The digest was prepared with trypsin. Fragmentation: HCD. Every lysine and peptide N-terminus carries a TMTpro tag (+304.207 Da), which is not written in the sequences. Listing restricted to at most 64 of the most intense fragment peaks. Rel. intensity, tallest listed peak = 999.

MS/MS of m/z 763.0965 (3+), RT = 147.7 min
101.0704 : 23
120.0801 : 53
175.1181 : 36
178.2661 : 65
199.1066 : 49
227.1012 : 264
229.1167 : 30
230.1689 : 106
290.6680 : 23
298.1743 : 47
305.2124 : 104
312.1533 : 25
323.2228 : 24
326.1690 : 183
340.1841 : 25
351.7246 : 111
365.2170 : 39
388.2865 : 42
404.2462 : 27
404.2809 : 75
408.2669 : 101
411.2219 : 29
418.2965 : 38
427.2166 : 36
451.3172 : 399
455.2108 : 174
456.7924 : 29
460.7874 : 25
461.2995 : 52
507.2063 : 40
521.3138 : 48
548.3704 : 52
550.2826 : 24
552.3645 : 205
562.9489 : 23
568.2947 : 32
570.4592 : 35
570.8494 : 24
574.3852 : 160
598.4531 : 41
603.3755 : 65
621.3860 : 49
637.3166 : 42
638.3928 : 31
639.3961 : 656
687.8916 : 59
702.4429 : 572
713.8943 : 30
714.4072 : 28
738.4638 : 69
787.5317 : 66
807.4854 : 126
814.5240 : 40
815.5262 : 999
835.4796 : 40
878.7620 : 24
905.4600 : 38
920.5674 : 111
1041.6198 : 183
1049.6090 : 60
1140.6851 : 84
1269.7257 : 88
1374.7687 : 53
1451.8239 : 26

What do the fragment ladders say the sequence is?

Precursor m/z 763.0965 at 3+ works out to 2286.268 Da neutral mass.

The y series is read from the C-terminus and starts from water plus a proton (19.018):
y1 451.3172: +432.2994 = K(+304.21)
y2 552.3645: +101.0473 = T
y3 639.3961: +87.0316 = S
y4 738.4638: +99.0677 = V
y5 905.4600: +166.9962 = S(+79.97)
Delta mass, final y ion to intact peptide (MH+): 1381.81 = a gap, left open

b ions read from the N-terminal end; the starting point is a proton (1.007):
b1 404.2809: +403.2736 = V with the terminal +304.21
b2 461.2995: +57.0186 = G
b3 574.3852: +113.0857 = L/I
b4 702.4429: +128.0577 = Q
b5 815.5262: +113.0833 = L/I
b7 1041.6198: +226.0936 = a gap, perhaps E + P
b8 1140.6851: +99.0653 = V
b9 1269.7257: +129.0406 = E

Joining the ladders at b 1269.7257 and y 905.4600: 113.10 = L/I

These singly charged ions give only part of the sequence: VGLQL{226.0936}VELS[Phospho]VSTK. Any L could be I.

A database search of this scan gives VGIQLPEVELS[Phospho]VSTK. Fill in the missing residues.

PE weighs 226.095, for the gap of 226.0936.
Total: 2286.273 Da calculated, 2286.268 Da from the precursor.

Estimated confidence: very strong, 99%
Identified fragments: {"101.07": "immonium Q", "199.11": "int. PE-CO", "227.10": "int. PE", "229.12": "int. EV", "305.21": "whole tag", "326.17": "int. PEV", "340.18": "int. LPE", "404.25": "y5-H3PO4^2+", "404.28": "b1", "451.32": "y1", "455.21": "int. PEVE", "460.79": "y6-H3PO4^2+", "461.30": "b2", "552.36": "y2", "568.29": "int. PEVEL", "574.39": "b3", "621.39": "y3-H2O", "639.40": "y3", "687.89": "y10-H3PO4^2+", "702.44": "b4", "738.46": "y4", "787.53": "a5", "807.49": "y5-H3PO4", "815.53": "b5", "905.46": "y5", "920.57": "y6-H3PO4", "1041.62": "b7", "1049.61": "y7-H3PO4", "1140.69": "b8", "1269.73": "b9", "1374.77": "y10-H3PO4", "1451.82": "b11-H3PO4"}